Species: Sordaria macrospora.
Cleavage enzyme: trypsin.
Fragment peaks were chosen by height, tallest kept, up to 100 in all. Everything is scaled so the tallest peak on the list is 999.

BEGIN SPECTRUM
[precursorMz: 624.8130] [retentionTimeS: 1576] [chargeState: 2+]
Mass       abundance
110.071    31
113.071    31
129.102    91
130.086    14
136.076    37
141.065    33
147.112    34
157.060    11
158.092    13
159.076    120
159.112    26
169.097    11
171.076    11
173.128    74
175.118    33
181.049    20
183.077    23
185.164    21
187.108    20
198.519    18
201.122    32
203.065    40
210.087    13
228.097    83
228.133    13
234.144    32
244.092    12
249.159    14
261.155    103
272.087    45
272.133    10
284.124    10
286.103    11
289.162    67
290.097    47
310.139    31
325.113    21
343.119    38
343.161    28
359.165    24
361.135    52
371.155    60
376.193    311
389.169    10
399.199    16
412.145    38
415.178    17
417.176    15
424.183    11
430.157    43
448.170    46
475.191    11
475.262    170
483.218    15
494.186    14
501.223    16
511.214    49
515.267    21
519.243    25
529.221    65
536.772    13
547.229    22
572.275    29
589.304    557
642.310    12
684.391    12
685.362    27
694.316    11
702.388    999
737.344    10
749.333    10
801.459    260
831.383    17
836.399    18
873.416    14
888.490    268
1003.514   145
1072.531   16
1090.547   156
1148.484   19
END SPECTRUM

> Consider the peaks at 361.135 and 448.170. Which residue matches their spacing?
The observed gap, 87.035, agrees with the residue mass of serine (S), 87.032.

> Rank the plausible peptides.
- GTSDSVLNVSGGR - 0.99

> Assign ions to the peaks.
y1+ 175.118
y3+ 289.162
y4+ 376.193
y5+ 475.262
y6+ 589.304
y7+ 702.388
y8+ 801.459
y9+ 888.490
y10+ 1003.514
y11+ 1090.547
b2+ 159.076
b4+ 361.135
b5+ 448.170
b6+ 547.229
y1-NH3+ 158.092
y3-NH3+ 272.133
y4-NH3+ 359.165
y6-NH3+ 572.275
y7-NH3+ 685.362
y11-H2O+ 1072.531
y11-H2O++ 536.772
b2-H2O+ 141.065
b3-H2O+ 228.097
b5-H2O+ 430.157
b6-H2O+ 529.221
b7-H2O+ 642.310
a6+ 519.243
internal SV-CO 159.112
internal SV-H2O 169.097
internal SV 187.108
internal SD 203.065
internal LN 228.133
internal SDS-H2O 272.087
internal SDS 290.097
internal SDSV 389.169

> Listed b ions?
b2, b4, b5 and b6.

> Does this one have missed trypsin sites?
No missed cleavages.

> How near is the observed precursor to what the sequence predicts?
Theory gives m/z 624.8126; the error is then +0.7 ppm.